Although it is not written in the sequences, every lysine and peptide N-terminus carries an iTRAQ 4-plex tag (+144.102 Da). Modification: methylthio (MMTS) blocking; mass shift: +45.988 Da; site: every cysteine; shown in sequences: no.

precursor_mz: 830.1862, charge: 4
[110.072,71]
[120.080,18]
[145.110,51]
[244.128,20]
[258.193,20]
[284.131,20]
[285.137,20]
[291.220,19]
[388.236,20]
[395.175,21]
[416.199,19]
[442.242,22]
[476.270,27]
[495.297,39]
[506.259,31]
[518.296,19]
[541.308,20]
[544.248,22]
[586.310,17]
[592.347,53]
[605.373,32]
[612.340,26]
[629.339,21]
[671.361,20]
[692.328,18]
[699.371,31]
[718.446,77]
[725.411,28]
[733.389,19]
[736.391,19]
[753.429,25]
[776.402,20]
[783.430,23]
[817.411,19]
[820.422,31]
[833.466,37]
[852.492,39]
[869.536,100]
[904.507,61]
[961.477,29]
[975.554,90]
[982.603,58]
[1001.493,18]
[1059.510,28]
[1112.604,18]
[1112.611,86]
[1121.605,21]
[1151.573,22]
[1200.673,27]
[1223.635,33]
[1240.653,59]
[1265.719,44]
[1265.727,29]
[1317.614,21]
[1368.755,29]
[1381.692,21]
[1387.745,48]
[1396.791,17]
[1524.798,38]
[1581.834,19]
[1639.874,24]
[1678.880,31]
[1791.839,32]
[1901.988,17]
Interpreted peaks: 869.536: b7, 975.554: y9, 1112.611: y10, 718.446: y6, 110.072: Imm-H, 904.507: y8, 1240.653: y11, 982.603: b8, 145.110: whole tag, 1387.745: y12, 852.492: b7-NH3, 1524.798: y13, 1223.635: y11-NH3, 605.373: y5, 1678.880: y15, 820.422: b14++, 1265.727: b11, 961.477: y17++, 612.340: y11-NH3++, 1639.874: b14, 442.242: internal LRGD, 258.193: b1, 1581.834: y14, 120.080: Imm-F, 1396.791: b12
Interpretation: IVALRGDLPEGMENPGHFQHAADLVAFIR (good, 90%)
Modified residues: only the fixed ones
Theoretical neutral mass: 3316.7261 Da
Matched intensity: 54%
Backbone bonds with an ion: 15 of 28
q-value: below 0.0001

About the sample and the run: Species of origin: Acidithiobacillus ferrooxidans ATCC 53993. Conditions of this sample: strain: ATCC 53993; material: cells; itraq mix: control (114), adapted to 100 mM CdSO4 (115), 60 min shock in 75 mM CdSO4 (116). Enzyme used for proteolysis: trypsin. Note that the instrument was TripleTOF 5600.